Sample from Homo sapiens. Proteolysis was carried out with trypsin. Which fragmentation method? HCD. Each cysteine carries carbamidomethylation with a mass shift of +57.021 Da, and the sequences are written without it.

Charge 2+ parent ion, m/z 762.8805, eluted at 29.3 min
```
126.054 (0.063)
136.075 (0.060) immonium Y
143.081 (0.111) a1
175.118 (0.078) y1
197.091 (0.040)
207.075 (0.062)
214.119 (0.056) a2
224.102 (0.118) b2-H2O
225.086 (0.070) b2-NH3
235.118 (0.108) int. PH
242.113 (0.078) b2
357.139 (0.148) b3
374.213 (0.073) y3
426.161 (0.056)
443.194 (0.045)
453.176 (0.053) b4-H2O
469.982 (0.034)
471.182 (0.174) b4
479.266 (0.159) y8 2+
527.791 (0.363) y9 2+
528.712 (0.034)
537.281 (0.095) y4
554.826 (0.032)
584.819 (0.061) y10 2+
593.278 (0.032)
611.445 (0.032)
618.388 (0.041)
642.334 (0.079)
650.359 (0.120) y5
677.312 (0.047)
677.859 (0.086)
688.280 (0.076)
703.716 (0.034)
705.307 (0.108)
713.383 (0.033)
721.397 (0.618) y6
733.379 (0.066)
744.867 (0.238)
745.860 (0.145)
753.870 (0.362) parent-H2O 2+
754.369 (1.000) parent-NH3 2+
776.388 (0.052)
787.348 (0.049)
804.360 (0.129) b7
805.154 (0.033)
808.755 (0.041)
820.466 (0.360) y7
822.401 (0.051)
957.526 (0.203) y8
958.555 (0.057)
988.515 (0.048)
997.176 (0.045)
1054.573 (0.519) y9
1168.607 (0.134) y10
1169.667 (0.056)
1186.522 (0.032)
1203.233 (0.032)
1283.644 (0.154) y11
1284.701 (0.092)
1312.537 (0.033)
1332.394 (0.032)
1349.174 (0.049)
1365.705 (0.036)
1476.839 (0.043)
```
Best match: [+42.0106]-QADNPHVALYQAR
Confidence: very strong, 99%
Not ruled out: none found
Modifications: acetylation on the N-terminus
Chemical formula: C66H101N21O21
Theoretical neutral mass: 1523.7481 Da
Mass error: -1.1 ppm
Protein: Hypoxia up-regulated protein 1 (HYOU1, Q9Y4L1)
Position in protein: 107-119
Organism: Homo sapiens
Stretches of unproven order: Q1-A2, Q11-A12